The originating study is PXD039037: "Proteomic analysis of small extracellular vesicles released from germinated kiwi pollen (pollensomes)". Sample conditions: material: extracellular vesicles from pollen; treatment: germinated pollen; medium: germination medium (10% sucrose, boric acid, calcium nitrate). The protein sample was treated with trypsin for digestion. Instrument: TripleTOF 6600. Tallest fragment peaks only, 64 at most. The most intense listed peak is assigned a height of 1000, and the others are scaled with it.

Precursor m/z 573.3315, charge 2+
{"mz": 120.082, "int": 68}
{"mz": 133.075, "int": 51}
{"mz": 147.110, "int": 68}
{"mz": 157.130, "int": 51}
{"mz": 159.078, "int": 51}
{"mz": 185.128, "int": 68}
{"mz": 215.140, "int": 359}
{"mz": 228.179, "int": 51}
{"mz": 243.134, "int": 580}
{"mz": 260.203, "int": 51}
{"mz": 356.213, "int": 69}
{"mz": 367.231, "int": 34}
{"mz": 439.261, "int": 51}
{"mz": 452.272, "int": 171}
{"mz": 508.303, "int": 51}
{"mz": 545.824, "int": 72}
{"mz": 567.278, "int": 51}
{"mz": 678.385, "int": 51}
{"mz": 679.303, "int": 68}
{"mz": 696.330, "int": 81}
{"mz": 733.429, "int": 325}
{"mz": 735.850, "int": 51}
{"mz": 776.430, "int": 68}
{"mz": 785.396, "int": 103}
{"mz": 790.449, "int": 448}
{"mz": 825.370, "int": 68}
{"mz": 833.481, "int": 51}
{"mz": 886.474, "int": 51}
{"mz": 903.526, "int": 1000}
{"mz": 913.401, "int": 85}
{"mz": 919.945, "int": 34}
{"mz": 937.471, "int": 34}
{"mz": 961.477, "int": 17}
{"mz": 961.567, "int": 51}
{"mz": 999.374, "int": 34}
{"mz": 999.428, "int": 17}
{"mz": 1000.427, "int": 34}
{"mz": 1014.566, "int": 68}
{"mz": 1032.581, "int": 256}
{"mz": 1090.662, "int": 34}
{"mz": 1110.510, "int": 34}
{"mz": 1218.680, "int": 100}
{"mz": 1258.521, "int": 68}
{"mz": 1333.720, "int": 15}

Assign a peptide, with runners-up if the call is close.
IELGPQFTIK - 0.99

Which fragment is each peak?
mz,ion
508.303,y4
733.429,y6
790.449,y7
903.526,y8
452.272,y8++
1032.581,y9
243.134,b2
356.213,b3
886.474,b8
1014.566,y9-H2O
215.140,a2
120.082,imm(F)

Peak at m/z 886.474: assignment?
The ion at m/z 886.474 is b8, corresponding to the first 8 residues (IELGPQFT), charge 1+.

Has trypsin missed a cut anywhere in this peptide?
No, none.

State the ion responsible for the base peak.
m/z 903.526 corresponds to y8, i.e. the last 8 residues (LGPQFTIK), charge 1+.

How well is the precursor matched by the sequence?
theoretical_mz=573.3319; error=-0.7 ppm.